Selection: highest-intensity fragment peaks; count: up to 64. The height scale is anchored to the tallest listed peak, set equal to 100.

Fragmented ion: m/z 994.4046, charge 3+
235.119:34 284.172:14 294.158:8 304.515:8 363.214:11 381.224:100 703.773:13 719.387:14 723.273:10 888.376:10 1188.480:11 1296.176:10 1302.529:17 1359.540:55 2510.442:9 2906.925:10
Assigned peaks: y3 at 381.22, y14 at 1359.54, int. PH at 235.12, y13 at 1302.53, y2 at 284.17, b18-17^2 at 703.77, y3-18 at 363.21, y11 at 1188.48, y7 at 888.38
Assignment: TDNAGDQHGGGGGGGGGAGAAGGGGGGENYDDPHK
Reliability: uncertain, 60%
Other candidates: another sequence or form (uncertain, 40%)
Neutral mass: 2980.192 Da

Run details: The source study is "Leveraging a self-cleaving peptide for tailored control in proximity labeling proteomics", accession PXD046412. The sample derives from Homo sapiens. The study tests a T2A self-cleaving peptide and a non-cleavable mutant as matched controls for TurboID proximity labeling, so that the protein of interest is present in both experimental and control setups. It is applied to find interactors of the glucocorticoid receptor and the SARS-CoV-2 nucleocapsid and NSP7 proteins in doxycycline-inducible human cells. The sample: material: cells; extract: streptavidin pull-down of biotinylated proteins. The protease used was trypsin. Analysis was carried out on Q Exactive HF. Peaks come from MaxQuant's processed lists, in which most multiply charged fragments are given as 1+.